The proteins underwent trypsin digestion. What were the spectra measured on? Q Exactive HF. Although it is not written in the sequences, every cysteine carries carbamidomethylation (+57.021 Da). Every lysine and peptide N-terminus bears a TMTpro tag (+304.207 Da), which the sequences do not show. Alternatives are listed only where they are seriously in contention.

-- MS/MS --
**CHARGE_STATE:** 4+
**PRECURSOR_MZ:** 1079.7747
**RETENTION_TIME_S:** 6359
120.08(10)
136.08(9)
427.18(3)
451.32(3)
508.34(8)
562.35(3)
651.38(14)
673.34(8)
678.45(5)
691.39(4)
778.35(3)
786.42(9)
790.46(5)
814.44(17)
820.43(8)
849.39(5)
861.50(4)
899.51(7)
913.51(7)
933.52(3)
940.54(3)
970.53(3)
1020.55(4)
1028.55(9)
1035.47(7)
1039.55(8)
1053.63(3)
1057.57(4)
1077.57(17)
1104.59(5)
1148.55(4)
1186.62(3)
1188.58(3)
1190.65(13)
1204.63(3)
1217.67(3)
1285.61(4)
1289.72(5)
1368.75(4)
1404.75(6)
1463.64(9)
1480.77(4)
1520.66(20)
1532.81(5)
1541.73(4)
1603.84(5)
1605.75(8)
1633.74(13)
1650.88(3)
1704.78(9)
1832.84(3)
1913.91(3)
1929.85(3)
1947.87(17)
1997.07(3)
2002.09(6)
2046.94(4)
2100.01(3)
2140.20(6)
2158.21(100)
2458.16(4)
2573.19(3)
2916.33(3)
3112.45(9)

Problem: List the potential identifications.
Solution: {"FAQYVGSFPVDDLDTQESVCLVQQHLWALQDCSR": 0.99}

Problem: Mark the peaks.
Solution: y6 at 778.35, y7 +A at 849.39, y8 +W at 1035.47, y9 +L at 1148.55, y10 +H at 1285.61, y12 +QQ at 1541.73, y15 +CLV at 1913.91, y17 +SV at 2100.01, y20 +TQE at 2458.16, y21 +D at 2573.19, y24 +DDL at 2916.33, y26 +PV at 3112.45, b3 +FAQ at 651.38, b4 +Y at 814.44, b5 +V at 913.51, b6 +G at 970.53, b7 +S at 1057.57, b8 +F at 1204.63, b7-18 at 1039.55, b8-18 at 1186.62, internal-PVDD at 427.18, immonium F at 120.08, immonium Y at 136.08

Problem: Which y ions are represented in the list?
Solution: y6, y7, y8, y9, y10, y12, y15, y17, y20, y21, y24 and y26.

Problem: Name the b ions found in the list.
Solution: b3, b4, b5, b6, b7 and b8.